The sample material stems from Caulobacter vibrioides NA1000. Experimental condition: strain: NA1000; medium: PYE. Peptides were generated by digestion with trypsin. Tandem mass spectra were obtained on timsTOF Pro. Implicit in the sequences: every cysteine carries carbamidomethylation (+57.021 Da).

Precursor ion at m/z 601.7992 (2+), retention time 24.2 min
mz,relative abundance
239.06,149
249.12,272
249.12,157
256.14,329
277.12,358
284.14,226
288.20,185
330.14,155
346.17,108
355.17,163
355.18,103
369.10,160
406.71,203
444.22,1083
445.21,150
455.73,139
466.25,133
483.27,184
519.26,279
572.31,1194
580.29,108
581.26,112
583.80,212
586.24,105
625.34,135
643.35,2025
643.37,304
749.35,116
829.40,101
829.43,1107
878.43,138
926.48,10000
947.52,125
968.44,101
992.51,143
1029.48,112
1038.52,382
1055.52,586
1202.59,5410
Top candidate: FEPWAKPGDR
Assignment confidence: near certain
Modifications: none
Calculated monoisotopic mass: 1201.5880 Da
Error: -3.5 ppm
Bonds covered: 6 of 9
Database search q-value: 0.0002
Source protein: Isoleucine--tRNA ligase (ileS, Q9AAA5)
Protein positions: 281-290
Species: Caulobacter vibrioides
Precursor neutral mass: 1201.584 Da
Specificity: one end was not made by the enzyme
Order not shown by the fragments: P7-R10
Marked peaks:
* 249.12 = a(2)
* 277.12 = b(2)
* 284.14 = PW internal
* 330.14 = y(3)-NH3
* 346.17 = a(3)
* 406.71 = y(7)-NH3^2+
* 444.22 = y(4)
* 483.27 = PWAK internal
* 519.26 = y(9)-H2O^2+
* 572.31 = y(5)
* 625.34 = y(6)-H2O
* 643.35 = y(6)
* 829.43 = y(7)
* 926.48 = y(8)
* 1055.52 = y(9)
* 1202.59 = p